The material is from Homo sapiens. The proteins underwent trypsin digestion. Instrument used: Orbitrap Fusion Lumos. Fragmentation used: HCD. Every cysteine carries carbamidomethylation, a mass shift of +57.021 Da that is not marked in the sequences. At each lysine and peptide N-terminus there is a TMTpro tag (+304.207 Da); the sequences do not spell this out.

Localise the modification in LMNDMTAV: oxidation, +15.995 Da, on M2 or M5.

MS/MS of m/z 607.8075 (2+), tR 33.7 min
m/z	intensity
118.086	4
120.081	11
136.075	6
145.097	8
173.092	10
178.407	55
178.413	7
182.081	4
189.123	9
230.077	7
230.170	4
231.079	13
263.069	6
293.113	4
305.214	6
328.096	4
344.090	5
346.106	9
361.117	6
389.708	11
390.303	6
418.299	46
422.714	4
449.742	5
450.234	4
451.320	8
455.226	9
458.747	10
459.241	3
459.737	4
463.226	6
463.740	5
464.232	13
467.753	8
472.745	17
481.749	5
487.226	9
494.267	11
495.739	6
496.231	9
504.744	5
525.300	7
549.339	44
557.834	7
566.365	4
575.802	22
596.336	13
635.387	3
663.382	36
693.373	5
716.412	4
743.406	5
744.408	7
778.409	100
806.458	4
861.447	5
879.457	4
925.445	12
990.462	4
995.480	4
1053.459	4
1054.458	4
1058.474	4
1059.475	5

Checked against b2 at 549.339, b3 at 663.382 and b4 at 778.409: M5 fits, no fit for M2. The modified residue is M5: LMNDM(ox)TAV.

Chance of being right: 99%
Assignments: 118.086 is y1; 189.123 is y2; 418.299 is b1; 549.339 is b2; 663.382 is b3; 778.409 is b4; 925.445 is b5; 861.447 is b5-CH4SO; 390.303 is a1; 635.387 is a3; 361.117 is MND internal; 305.214 is intact tag